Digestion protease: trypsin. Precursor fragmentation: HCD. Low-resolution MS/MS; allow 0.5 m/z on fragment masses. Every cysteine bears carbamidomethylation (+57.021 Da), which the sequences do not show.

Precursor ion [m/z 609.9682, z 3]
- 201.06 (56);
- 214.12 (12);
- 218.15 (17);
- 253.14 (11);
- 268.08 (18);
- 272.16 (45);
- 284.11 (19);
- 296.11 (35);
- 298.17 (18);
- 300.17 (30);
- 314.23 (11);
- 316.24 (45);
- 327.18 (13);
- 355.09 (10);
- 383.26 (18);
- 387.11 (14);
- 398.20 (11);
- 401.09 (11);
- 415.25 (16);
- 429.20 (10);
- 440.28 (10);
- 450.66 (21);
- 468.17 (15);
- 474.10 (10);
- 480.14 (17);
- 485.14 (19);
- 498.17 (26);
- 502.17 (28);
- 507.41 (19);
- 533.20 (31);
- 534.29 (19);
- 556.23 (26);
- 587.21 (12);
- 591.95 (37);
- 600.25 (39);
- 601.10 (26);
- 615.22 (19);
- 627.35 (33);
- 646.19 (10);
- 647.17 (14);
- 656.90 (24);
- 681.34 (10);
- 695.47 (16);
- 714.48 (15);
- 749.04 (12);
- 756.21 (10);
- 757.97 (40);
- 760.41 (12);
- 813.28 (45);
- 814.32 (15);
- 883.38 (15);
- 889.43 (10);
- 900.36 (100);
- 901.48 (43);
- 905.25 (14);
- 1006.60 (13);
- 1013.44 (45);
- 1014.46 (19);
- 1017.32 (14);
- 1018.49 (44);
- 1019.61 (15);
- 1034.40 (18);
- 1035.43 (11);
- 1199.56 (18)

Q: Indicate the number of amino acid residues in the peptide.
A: Its length is 17 residues.

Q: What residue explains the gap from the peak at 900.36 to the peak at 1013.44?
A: The observed gap, 113.08, agrees with the residue mass of leucine or isoleucine (L/I), 113.08.

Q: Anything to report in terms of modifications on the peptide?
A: No modification to report.

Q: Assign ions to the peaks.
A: 284.11 (y(2) +HK) | 398.20 (y(3) +N) | 485.14 (y(4) +S) | 556.23 (y(5) +A) | 627.35 (y(6) +A) | 756.21 (y(7) +E) | 813.28 (y(8) +G) | 272.16 (y(8)^3) | 900.36 (y(9) +S) | 450.66 (y(9)^2) | 1013.44 (y(10) +L) | 507.41 (y(10)^2) | 1199.56 (y(11) +W) | 600.25 (y(11)^2) | 656.90 (y(12)^2 +I) | 714.48 (y(13)^2 +D) | 757.97 (y(14)^2 +S) | 201.06 (b(2) +EA) | 401.09 (b(4) +LS) | 468.17 (y(4)-NH3) | 883.38 (y(9)-NH3) | 296.11 (b(3)-H2O) | 314.23 (y(6)^2 or b(3)) | 498.17 (b(5)-H2O or y(10)-H2O^2) | 901.48 (y(9) M+1) | 1014.46 (y(10) M+1)

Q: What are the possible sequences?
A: EALSDIWLSGEAASNHK (high)

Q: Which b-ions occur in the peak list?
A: b2 and b4.

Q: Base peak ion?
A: m/z 900.36 represents y(9), namely the last 9 residues (SGEAASNHK), charge 1+.

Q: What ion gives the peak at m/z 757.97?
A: m/z 757.97: y(14)^2, the last 14 residues (SDIWLSGEAASNHK), charge 2+.